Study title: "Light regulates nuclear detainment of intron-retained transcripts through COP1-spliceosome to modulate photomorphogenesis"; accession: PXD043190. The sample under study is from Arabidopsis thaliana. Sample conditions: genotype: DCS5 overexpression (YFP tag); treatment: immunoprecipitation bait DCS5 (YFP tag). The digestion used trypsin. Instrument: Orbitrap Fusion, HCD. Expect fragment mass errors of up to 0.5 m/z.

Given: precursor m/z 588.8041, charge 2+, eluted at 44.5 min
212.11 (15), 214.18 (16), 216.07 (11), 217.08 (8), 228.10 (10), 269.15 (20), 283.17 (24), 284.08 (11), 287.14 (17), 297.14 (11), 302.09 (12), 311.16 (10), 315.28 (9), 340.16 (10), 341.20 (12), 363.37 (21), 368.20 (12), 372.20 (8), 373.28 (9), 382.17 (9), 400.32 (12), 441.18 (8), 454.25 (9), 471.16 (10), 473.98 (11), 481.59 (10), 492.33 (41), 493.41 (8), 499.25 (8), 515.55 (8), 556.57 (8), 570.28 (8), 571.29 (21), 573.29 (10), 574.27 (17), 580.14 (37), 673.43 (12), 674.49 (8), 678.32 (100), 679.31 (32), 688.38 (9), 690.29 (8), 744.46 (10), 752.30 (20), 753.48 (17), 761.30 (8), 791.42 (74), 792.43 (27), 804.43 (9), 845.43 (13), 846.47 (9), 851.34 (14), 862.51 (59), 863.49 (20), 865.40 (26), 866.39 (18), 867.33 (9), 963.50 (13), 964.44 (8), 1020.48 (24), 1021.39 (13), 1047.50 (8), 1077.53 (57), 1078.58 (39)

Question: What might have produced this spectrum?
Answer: VGGTALWESTR
Reliability: very strong

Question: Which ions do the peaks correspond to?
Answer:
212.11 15 n/a
214.18 16 b3
216.07 11 n/a
217.08 8 n/a
228.10 10 n/a
269.15 20 n/a
283.17 24 n/a
284.08 11 n/a
287.14 17 a4
297.14 11 b4-H2O
302.09 12 n/a
311.16 10 n/a
315.28 9 b4
340.16 10 n/a
341.20 12 n/a
363.37 21 y3
368.20 12 b5-H2O
372.20 8 n/a
373.28 9 n/a
382.17 9 n/a
400.32 12 n/a
441.18 8 n/a
454.25 9 n/a
471.16 10 n/a
473.98 11 n/a
481.59 10 n/a
492.33 41 y4
493.41 8 y4 13C
499.25 8 b6
515.55 8 n/a
556.57 8 n/a
570.28 8 n/a
571.29 21 n/a
573.29 10 n/a
574.27 17 n/a
580.14 37 p-H2O 2+
673.43 12 n/a
674.49 8 n/a
678.32 100 y5
679.31 32 y5 13C
688.38 9 n/a
690.29 8 n/a
744.46 10 n/a
752.30 20 n/a
753.48 17 n/a
761.30 8 n/a
791.42 74 y6
792.43 27 y6 13C
804.43 9 n/a
845.43 13 y7-NH3
846.47 9 y7-NH3 13C
851.34 14 n/a
862.51 59 y7
863.49 20 y7 13C
865.40 26 n/a
866.39 18 n/a
867.33 9 n/a
963.50 13 y8
964.44 8 y8 13C
1020.48 24 y9
1021.39 13 y9 13C
1047.50 8 n/a
1077.53 57 y10
1078.58 39 y10 13C

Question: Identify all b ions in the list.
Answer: b3, b4 and b6.

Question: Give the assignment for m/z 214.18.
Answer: m/z 214.18 is assigned as b3, that is, the first 3 residues (VGG), charge 1+.

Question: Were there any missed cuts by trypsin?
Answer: No missed cleavages.

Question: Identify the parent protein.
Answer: Protein transport protein SEC31 homolog B (SEC31B, Q8L611), residues 599 to 609; number of other genes with the same peptide: 4.